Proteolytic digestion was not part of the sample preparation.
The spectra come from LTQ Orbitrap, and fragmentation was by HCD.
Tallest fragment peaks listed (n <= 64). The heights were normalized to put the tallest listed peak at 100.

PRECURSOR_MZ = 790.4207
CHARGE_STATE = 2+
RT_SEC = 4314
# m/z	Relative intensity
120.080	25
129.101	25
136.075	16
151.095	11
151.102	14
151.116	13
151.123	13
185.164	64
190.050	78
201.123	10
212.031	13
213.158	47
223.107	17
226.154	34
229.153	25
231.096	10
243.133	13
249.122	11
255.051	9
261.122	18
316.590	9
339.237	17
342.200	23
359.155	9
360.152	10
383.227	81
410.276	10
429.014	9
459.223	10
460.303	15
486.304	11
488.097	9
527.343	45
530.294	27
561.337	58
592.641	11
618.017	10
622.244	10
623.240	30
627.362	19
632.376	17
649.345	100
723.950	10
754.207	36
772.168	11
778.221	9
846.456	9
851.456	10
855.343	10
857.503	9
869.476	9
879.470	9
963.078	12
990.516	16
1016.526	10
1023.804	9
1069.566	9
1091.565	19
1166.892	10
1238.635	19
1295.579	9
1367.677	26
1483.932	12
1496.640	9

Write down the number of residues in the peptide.
Number of residues: 14.

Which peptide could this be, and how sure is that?
#1 VIEFTEQTAPKIFG (99%)

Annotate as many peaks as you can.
[(185.164, "a2+"), (561.337, "y5+"), (213.158, "b2+"), (1367.677, "y12+"), (120.080, "immonium F"), (342.200, "b3+"), (1238.635, "y11+"), (1091.565, "y10+"), (223.107, "y2+"), (632.376, "y6+"), (339.237, "int. PKI"), (990.516, "y9+"), (486.304, "int. PKIF"), (410.276, "int. APKI"), (359.155, "int. TEQ")]

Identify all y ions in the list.
y2, y5, y6, y9, y10, y11 and y12.

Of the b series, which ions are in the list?
b2 and b3.

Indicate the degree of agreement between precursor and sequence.
A theoretical m/z of 790.4220 puts the error at -1.6 ppm.

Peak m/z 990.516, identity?
m/z 990.516 is assigned as y9+, that is, the last 9 residues (EQTAPKIFG), charge 1+.